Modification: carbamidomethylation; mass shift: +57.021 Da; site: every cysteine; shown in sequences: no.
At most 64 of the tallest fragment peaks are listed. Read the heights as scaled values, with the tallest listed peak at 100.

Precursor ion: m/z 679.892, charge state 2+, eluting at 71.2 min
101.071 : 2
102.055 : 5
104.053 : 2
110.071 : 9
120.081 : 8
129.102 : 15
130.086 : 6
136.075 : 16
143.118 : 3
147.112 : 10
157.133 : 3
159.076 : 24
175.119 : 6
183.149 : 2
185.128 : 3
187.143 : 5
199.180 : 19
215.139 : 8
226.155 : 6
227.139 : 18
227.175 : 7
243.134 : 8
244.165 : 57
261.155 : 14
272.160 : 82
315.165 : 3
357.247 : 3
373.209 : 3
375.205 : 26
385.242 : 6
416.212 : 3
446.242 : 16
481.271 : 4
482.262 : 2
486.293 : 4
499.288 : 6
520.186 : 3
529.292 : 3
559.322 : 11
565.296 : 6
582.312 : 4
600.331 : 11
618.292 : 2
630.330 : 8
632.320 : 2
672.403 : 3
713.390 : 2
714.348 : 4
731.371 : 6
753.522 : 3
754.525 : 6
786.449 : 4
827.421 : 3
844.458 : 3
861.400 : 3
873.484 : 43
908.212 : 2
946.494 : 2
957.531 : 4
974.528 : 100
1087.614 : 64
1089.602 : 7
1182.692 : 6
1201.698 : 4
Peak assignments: y1 at 147.112, y2 at 244.165, y3 at 375.205, y4 at 446.242, y5 at 559.322, y6 at 672.403, y7 at 786.449, y8 at 873.484, y9 at 974.528, y10 at 1087.614, b2 at 159.076, b3 at 272.160, b4 at 385.242, b5 at 486.293, y1-H2O at 129.102, y1-NH3 at 130.086, y2-H2O at 226.155, y2-NH3 at 227.139, y11-H2O at 1182.692, a4 at 357.247, internal AI-CO at 157.133, internal AI at 185.128, internal IT-CO at 187.143, internal II-CO at 199.180, internal IT at 215.139, internal II at 227.175, internal SNL at 315.165, internal ITSN at 416.212, immonium M at 104.053
Assignment: SAIITSNLLAMPK
Assignment confidence: near certain
PTMs: none
Formula: C60H107N15O18S
Theoretical neutral mass: 1357.7639 Da
Cleavages seen: 11 of 12
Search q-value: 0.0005
Source protein: Dynein, axonemal, heavy chain 3, isoform D (Dnah3, Q9VZ77)
Residues: 2298-2310
Protein's organism: Drosophila melanogaster
Measured neutral mass: 1357.769 Da
Order taken from the database: S1-A2

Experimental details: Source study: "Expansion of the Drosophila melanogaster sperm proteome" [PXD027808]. This sample is of Drosophila melanogaster origin. Proteins were proteolysed with trypsin. The instrument was Q Exactive.